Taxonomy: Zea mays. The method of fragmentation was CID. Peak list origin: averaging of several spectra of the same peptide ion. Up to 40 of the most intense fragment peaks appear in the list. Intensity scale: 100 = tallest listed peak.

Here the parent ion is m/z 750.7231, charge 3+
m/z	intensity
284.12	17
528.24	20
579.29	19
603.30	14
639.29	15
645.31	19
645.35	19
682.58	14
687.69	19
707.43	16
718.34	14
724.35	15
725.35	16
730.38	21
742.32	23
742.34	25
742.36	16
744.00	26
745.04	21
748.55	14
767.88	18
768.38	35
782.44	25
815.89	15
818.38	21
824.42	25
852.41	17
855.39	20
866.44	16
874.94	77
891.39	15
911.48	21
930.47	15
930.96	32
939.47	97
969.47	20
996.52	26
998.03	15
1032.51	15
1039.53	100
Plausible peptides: {"TASIETLMNHLQETALNHVK": "90%"}
Modifications: none
Formula: C96H160N28O32S
Theoretical neutral mass: 2249.1474 Da
Share of listed intensity explained: 49%
Stretches of unproven order: T1-I4, M8-N9, H10-L11, T14-K20
Peak annotations:
284.12	17	?
528.24	20	?
579.29	19	?
603.30	14	b6
639.29	15	?
645.31	19	?
645.35	19	y11++
682.58	14	?
687.69	19	?
707.43	16	?
718.34	14	?
724.35	15	?
725.35	16	?
730.38	21	?
742.32	23	?
742.34	25	?
742.36	16	?
744.00	26	?
745.04	21	precursor-NH3+++
748.55	14	?
767.88	18	y13++
768.38	35	?
782.44	25	y7
815.89	15	?
818.38	21	?
824.42	25	y14++
852.41	17	?
855.39	20	?
866.44	16	y15-NH3++
874.94	77	y15++
891.39	15	?
911.48	21	y8
930.47	15	y16-H2O++
930.96	32	y16-NH3++
939.47	97	y16++
969.47	20	?
996.52	26	?
998.03	15	?
1032.51	15	?
1039.53	100	y9